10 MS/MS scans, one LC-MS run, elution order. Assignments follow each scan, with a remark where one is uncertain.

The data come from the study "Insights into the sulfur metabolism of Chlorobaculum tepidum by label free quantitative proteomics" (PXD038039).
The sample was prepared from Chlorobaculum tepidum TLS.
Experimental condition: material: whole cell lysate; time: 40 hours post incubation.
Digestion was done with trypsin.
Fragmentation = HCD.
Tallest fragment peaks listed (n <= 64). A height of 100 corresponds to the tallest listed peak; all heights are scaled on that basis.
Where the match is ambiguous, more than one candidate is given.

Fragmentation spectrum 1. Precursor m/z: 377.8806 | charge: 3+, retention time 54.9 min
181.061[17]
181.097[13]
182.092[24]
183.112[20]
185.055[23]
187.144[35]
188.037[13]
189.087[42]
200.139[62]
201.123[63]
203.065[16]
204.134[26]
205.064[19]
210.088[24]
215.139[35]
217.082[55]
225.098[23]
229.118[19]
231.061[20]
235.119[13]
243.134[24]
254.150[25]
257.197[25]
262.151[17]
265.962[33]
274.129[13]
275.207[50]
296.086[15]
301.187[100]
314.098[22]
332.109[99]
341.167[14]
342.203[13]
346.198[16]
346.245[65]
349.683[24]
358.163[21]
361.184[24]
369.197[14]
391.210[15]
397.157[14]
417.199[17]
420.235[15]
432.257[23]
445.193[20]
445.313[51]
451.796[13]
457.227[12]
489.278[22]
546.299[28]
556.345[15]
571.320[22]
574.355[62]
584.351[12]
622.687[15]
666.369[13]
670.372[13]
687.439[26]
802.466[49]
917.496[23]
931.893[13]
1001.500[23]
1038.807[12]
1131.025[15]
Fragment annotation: a2 at 187.144, b2 at 215.139, y2-H2O at 257.197, y2 at 275.207, internal-TDD-H2O at 314.098, internal-TDD at 332.109, internal-IEV at 342.203, y3 at 346.245, internal-DIE at 358.163, a4 at 417.199, b4 at 445.193, y4 at 445.313, internal-DIEV at 457.227, y5-H2O at 556.345, y5 at 574.355, y6 at 687.439, y7 at 802.466, y8 at 917.496
ID: ITDDIEVAKK, near certain
Intensity explained: 37%

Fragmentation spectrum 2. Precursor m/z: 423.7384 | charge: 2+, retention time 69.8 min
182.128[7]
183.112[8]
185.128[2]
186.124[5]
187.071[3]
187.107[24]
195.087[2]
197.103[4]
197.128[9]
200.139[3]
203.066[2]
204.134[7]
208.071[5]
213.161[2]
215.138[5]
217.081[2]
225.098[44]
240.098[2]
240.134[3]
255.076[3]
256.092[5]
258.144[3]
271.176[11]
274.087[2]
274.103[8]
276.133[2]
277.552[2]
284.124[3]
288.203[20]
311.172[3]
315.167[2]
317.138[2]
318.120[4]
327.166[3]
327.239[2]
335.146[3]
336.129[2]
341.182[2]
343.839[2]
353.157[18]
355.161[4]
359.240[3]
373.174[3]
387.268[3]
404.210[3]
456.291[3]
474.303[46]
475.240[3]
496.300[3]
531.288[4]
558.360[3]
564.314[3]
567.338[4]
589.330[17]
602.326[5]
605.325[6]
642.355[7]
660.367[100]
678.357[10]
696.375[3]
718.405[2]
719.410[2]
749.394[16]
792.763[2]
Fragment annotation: internal-AD at 187.071, b2 at 187.107, internal-DS at 203.066, internal-VL at 213.161, b3-H2O at 240.134, internal-ADS-H2O at 256.092, b3 at 258.144, y2-NH3 at 271.176, internal-ADS at 274.103, y2 at 288.203, b4-H2O at 355.161, b4 at 373.174, y3 at 387.268, y4-H2O at 456.291, y4 at 474.303, y5 at 589.330, y6-H2O at 642.355, y6 at 660.367
ID: SVADSVLR, near certain
Intensity explained: 53%

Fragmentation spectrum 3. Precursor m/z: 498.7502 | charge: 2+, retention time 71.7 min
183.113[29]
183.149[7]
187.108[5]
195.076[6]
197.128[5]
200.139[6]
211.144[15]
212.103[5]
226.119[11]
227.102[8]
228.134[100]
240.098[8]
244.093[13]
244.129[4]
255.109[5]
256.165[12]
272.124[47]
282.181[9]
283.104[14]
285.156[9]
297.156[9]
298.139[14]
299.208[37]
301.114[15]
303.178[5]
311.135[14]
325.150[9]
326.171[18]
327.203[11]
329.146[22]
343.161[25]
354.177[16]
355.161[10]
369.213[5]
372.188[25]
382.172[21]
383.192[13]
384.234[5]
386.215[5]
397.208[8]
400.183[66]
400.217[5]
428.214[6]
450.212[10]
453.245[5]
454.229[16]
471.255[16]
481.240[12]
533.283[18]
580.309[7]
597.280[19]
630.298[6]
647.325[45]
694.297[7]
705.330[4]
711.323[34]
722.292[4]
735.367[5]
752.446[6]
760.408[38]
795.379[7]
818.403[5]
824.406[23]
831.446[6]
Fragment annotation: y2 at 303.178, b4-NH3 at 383.192, y3-CH4SO at 386.215, b4 at 400.217, y3 at 450.212, y4-CH4SO at 533.283, y4 at 597.280, y5-CH4SO at 647.325, y5-NH3 at 694.297, y5 at 711.323, y6-CH4SO at 760.408, y6 at 824.406, y7-CH4SO at 831.446
ID: TALNFM(+15.99)QR, very likely
Intensity explained: 23%

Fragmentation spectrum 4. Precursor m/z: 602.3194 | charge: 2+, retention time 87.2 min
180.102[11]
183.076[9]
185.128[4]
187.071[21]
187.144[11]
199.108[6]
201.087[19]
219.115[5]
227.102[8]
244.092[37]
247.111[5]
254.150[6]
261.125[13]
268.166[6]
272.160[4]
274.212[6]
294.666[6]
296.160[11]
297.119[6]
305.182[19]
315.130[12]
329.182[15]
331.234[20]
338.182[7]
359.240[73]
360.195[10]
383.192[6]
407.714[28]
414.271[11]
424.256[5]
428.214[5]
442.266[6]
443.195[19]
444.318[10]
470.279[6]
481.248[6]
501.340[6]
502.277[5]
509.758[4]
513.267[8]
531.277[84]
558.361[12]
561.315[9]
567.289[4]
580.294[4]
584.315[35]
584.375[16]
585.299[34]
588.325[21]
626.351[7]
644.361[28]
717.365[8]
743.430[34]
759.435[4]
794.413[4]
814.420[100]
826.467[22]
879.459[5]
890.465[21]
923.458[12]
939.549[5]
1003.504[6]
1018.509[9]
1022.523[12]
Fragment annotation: b2-H2O at 183.076, b2 at 201.087, b3-H2O at 296.160, y3 at 305.182, internal-IM(+15.99)V at 360.195, b4-H2O at 443.195, y9-CH4SO^2+ at 470.279, y9^2+ at 502.277, y5-H2O at 513.267, y5 at 531.277, y6-H2O at 626.351, y6 at 644.361, y7 at 743.430, y8-CH4SO at 826.467, y8 at 890.465, y9-CH4SO at 939.549
ID: EAIM(+15.99)VLPEGTK, near certain
Intensity explained: 32%
Looks chimeric with: DAGFPEHLYR, 2+, precursor 602.79. Ions: b2 at 187.071, b3 at 244.092, y2 at 338.182, y4 at 588.325, y5 at 717.365, y6 at 814.420, y8 at 1018.509

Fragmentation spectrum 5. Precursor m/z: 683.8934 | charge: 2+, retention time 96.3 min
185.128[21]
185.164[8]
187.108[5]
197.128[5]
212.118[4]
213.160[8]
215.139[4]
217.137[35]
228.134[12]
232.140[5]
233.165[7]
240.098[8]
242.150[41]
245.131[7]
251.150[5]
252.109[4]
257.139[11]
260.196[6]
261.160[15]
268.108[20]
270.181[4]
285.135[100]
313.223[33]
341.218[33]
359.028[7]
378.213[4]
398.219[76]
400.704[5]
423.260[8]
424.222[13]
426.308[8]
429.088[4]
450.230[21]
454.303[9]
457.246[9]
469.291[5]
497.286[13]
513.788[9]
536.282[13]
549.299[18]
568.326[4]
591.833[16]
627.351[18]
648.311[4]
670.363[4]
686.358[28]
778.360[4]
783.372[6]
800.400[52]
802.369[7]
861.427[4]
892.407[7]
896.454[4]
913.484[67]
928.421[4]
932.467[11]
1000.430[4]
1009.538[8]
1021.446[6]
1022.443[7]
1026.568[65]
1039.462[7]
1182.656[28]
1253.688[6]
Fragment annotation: b2 at 185.128, internal-VI-CO at 185.164, internal-VI at 213.160, internal-LN at 228.134, b3 at 242.150, internal-NH at 252.109, internal-GVI at 270.181, a4 at 313.223, b4 at 341.218, y7^2+ at 400.704, a5 at 426.308, y4 at 450.230, b5 at 454.303, y8^2+ at 457.246, y9^2+ at 513.788, y5 at 549.299, y11^2+ at 591.833, y12^2+ at 627.351, y6 at 686.358, y7-NH3 at 783.372, y7 at 800.400, y8-NH3 at 896.454, y8 at 913.484, y9-NH3 at 1009.538, y9 at 1026.568, y11 at 1182.656, y12 at 1253.688
ID: IAGVILNHVTSSR, near certain
Intensity explained: 54%

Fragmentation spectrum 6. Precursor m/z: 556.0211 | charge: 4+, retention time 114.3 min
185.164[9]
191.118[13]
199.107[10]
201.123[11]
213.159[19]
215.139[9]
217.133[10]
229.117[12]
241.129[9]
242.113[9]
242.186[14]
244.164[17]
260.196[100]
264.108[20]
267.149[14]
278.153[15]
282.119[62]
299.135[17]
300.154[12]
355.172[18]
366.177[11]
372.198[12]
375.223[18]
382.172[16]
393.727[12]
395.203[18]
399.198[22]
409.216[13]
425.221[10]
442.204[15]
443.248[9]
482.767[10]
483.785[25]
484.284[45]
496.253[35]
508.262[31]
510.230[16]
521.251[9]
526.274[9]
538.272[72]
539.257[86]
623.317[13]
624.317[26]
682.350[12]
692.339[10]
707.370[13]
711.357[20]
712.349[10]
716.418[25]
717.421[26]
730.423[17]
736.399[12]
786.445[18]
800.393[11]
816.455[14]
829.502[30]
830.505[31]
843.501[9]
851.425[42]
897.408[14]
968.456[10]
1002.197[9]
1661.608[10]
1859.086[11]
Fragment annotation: b2 at 199.107, y2 at 278.153, b3 at 300.154, y3 at 425.221, y4 at 496.253, y5 at 624.317, b13-H2O^2+ at 682.350, b19^3+ at 692.339, y6 at 711.357, y8 at 897.408, y9 at 968.456
ID: PTTHENLKNAFAGESQAFMK, very likely
Intensity explained: 13%
Looks chimeric with: SGHLDLIDLK, 2+, precursor 555.81. Ions: y2 at 260.196, b3 at 282.119, y3 at 375.223, b4 at 395.203, b5 at 510.230, b6 at 623.317, y6 at 716.418, b7 at 736.399, y7 at 829.502, b8 at 851.425

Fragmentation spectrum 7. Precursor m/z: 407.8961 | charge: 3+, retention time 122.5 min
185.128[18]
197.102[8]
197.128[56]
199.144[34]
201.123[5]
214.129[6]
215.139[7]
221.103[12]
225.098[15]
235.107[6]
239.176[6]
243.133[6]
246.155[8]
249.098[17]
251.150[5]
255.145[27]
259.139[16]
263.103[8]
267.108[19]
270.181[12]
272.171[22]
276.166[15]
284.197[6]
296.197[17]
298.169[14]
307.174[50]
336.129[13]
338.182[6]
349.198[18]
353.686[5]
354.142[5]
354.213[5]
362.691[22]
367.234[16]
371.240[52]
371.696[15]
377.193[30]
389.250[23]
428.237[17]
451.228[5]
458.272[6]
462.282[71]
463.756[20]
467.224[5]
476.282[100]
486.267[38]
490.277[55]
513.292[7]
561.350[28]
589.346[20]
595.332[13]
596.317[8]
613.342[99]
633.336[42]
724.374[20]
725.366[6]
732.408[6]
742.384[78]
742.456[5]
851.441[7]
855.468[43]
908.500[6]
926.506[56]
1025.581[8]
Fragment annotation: b2-NH3 at 197.102, b2 at 214.129, y2-NH3 at 255.145, y2 at 272.171, a3 at 349.198, y3-NH3 at 354.213, y3 at 371.240, b3 at 377.193, a4 at 462.282, y4 at 486.267, b4 at 490.277, a5 at 561.350, b5 at 589.346, y5 at 633.336, y6 at 732.408, b7 at 851.441
ID: RGYIVFDVPR, near certain
Intensity explained: 31%

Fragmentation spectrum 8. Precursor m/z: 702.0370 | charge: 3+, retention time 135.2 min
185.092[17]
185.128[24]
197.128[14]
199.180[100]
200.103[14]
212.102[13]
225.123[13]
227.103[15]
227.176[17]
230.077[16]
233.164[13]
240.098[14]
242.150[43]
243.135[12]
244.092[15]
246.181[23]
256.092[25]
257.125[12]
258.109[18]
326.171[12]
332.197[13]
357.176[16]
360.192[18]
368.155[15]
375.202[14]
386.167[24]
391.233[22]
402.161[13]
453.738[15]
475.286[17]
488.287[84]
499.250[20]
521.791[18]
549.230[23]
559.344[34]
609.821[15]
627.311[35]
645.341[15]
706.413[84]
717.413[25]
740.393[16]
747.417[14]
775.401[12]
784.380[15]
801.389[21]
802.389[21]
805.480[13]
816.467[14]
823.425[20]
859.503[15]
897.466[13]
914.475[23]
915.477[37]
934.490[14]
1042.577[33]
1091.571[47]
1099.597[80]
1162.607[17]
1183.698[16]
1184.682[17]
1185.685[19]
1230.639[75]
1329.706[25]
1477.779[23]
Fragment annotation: a2 at 199.180, b2 at 227.176, internal-PEV at 326.171, internal-QFV at 375.202, internal-DSAQ at 402.161, y4 at 475.286, y9^2+ at 521.791, y6 at 717.413, b7 at 775.401, y9 at 1042.577, y10 at 1099.597, y11 at 1230.639, y12 at 1329.706
ID: IIDSAQFVMGPEVLEAEKK, very likely
Intensity explained: 29%
Looks chimeric with: LQEQQLTTAGDNVFALEVK, 3+, precursor 702.04. Ions: b2 at 242.150, y2 at 246.181, b4 at 499.250, y5 at 559.344, b5 at 627.311, y6 at 706.413, b6 at 740.393, y7 at 805.480, y10 at 1091.571, y11 at 1162.607, y14 at 1477.779

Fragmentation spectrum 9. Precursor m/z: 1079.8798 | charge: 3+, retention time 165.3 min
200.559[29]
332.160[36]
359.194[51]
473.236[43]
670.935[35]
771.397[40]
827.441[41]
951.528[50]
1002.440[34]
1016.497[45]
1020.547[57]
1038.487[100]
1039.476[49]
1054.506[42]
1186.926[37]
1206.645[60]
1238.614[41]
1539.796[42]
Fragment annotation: internal-PAY at 332.160, y3 at 359.194, y4 at 473.236, b16-NH3^2+ at 827.441, b9 at 951.528, y18^2+ at 1016.497, b10-H2O at 1020.547, y9 at 1038.487, b12 at 1206.645, y11 at 1238.614, b15-H2O at 1539.796
ID: HATIVNTTLSPAYTSIIDTSLPAYAYNPDK, toss-up

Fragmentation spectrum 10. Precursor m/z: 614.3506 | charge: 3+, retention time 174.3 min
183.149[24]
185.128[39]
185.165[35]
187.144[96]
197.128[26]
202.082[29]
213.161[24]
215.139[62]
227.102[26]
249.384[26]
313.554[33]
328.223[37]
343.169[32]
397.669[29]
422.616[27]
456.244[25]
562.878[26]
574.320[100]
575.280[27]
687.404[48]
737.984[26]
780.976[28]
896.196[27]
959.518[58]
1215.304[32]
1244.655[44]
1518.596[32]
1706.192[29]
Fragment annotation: internal-AL at 185.128, internal-LV-CO at 185.165, a2 at 187.144, b2-H2O at 197.128, internal-SN at 202.082, internal-LV at 213.161, b2 at 215.139, b3 at 328.223, y5 at 574.320, y6 at 687.404, y9 at 959.518, y12 at 1244.655
ID: TLLVAVGEVSNALAQVEK, very likely
Intensity explained: 57%